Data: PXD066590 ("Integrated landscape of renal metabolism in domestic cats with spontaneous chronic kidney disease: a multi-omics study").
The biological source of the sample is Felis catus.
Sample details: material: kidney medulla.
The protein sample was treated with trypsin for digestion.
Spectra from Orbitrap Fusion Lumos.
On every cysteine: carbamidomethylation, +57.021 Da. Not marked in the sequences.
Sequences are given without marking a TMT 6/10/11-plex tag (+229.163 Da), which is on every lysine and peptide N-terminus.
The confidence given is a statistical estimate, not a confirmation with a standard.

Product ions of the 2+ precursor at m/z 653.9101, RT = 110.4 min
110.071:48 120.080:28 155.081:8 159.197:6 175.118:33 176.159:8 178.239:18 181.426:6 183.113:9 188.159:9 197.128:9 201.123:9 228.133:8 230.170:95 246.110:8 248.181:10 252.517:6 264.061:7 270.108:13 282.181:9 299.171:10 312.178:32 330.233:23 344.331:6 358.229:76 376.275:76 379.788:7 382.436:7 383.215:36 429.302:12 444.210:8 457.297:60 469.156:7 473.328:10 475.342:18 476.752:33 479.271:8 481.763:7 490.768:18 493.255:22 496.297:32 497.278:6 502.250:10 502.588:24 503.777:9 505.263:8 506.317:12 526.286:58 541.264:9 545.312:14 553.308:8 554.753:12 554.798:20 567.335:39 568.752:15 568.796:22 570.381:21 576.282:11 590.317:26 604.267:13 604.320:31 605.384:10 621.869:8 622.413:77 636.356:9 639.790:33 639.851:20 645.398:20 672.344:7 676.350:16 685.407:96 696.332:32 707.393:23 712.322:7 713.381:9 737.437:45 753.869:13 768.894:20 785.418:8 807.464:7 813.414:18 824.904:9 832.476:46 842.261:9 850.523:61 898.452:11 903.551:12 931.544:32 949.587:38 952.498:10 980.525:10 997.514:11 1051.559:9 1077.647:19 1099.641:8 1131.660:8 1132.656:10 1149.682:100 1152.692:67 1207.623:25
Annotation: imm. F at 120.080; tag ion at 230.170; a1 at 330.233; b1 at 358.229; y1 at 376.275; a2 at 429.302; b2 at 457.297; y2 at 475.342; b3 at 570.381; y3-17 at 605.384; y3 at 622.413; precursor-17^2+ at 645.398; b4 at 685.407; y4 at 737.437; b5 at 832.476; y5 at 850.523; a6 at 903.551; b6 at 931.544; y6 at 949.587
Putative peptide: QVLDFVK
Estimated confidence: secure
Other candidates: none in contention
Elemental formula: C56[13C]8H105N11[15N]2O15
Calculated mass: 1305.8062 Da
Mass error: -0.4 ppm
Backbone bonds with an ion: 6 of 6
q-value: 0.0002
Precursor neutral mass: 1305.806 Da